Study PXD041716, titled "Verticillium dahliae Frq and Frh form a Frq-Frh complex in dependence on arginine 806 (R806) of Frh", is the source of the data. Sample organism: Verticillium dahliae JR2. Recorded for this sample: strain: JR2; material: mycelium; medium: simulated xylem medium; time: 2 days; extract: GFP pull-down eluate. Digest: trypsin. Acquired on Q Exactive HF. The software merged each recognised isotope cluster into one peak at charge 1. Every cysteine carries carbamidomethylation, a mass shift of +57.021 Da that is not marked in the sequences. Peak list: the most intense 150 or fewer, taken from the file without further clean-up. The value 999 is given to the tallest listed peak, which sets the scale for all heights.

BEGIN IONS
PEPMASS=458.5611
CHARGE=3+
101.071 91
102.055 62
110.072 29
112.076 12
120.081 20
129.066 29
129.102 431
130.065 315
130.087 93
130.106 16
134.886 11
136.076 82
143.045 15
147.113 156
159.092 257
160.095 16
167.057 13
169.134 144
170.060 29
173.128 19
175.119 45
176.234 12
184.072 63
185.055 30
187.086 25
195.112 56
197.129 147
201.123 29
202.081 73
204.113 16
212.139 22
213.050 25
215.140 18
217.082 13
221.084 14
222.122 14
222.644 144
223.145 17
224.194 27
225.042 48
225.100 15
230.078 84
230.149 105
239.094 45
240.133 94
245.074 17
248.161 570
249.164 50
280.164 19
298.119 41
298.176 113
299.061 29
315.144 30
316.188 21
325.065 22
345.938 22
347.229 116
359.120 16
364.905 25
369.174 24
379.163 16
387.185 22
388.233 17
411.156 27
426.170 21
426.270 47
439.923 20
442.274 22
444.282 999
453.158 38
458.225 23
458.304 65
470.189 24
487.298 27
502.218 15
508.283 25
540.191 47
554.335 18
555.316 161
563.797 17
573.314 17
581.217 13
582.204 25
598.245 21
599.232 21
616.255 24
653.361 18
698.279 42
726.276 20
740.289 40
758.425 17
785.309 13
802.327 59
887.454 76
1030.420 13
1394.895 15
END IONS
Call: NDEKEWQPVTK, 0.99
Mass error: -0.6 ppm; Matched intensity: 71%; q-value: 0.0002; Protein: Small ribosomal subunit protein uS5 (BJF96_g712, A0A2J8FMG1); Precursor neutral mass: 1372.661 Da; Order not fixed by the main ion series: N1-D2
Ion assignments:
  101.071 immonium Q
  102.055 immonium E
  129.102 y(1)-H2O
  130.087 y(1)-NH3
  130.106 y(1)-H2O M+1
  147.113 y(1)
  159.092 immonium W
  160.095 immonium W M+1
  169.134 internal PV-CO
  173.128 internal VT-CO
  197.129 internal PV
  201.123 internal VT
  202.081 a(2)
  213.050 b(2)-NH3
  217.082 internal DE-CO
  222.644 y(4)++
  223.145 y(4)++ M+1
  230.078 b(2)
  230.149 y(2)-H2O
  245.074 internal DE
  248.161 y(2)
  249.164 y(2) M+1
  280.164 internal PVT-H2O
  298.176 internal PVT
  315.144 internal WQ
  347.229 y(3)
  359.120 b(3)
  387.185 internal EKE
  426.270 y(4)-H2O
  444.282 y(4)
  470.189 b(4)-NH3
  502.218 internal DEKE
  508.283 y(8)++
  554.335 y(5)-H2O
  555.316 y(5)-NH3
  563.797 y(9)-H2O++
  598.245 b(5)-H2O
  599.232 b(5)-NH3
  616.255 b(5)
  758.425 y(6)
  785.309 b(6)-NH3
  802.327 b(6)
  887.454 y(7)